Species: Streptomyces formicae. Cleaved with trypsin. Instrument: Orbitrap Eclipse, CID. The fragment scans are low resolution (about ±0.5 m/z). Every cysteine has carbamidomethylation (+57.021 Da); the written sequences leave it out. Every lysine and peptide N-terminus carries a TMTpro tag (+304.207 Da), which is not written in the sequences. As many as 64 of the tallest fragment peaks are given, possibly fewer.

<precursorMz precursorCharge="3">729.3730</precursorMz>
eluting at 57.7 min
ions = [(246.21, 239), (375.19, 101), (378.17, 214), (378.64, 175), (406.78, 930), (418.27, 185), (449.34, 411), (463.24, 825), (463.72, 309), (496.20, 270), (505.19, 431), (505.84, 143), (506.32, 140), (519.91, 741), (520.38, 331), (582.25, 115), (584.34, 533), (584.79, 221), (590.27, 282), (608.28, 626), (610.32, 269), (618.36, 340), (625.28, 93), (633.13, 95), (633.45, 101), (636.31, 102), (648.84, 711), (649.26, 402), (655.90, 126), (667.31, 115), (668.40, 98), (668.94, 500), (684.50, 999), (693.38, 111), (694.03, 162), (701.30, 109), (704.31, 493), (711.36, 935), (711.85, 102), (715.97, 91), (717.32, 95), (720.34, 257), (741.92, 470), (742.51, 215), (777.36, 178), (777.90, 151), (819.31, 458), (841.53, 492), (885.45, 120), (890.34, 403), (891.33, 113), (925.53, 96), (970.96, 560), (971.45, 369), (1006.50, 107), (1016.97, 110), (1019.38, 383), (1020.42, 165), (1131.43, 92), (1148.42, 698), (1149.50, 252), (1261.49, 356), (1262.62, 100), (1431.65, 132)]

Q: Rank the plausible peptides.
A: LAEHGLIEEADAQSGDAR - 0.99

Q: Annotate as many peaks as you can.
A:
* 684.50 = b10++
* 406.78 = b5++
* 463.24 = b6++
* 519.91 = b7++
* 648.84 = b9++
* 1148.42 = y11
* 970.96 = b16++
* 584.34 = b8++
* 704.31 = y7
* 841.53 = b13++
* 741.92 = b11++
* 819.31 = y8
* 505.19 = y5
* 890.34 = y9
* 1019.38 = y10
* 1261.49 = y12
* 618.36 = b3
* 590.27 = a3 or y17+++
* 1149.50 = y11 iso1
* 246.21 = y2
* 378.17 = b4++
* 418.27 = b1
* 777.36 = b12++
* 1020.42 = y10 iso1
* 1431.65 = y14
* 891.33 = y9 iso1
* 1006.50 = b17++
* 1262.62 = y12 iso1
* 925.53 = b6
* 633.13 = y6
* 1131.43 = y11-NH3

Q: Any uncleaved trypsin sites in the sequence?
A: The peptide contains none.

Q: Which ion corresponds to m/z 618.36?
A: The ion at m/z 618.36 is b3, corresponding to the first 3 residues (LAE), charge 1+.

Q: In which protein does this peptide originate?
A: Transcriptional regulator, ArsR family (KY5_2024c, A0A291Q606), residues 65 to 82.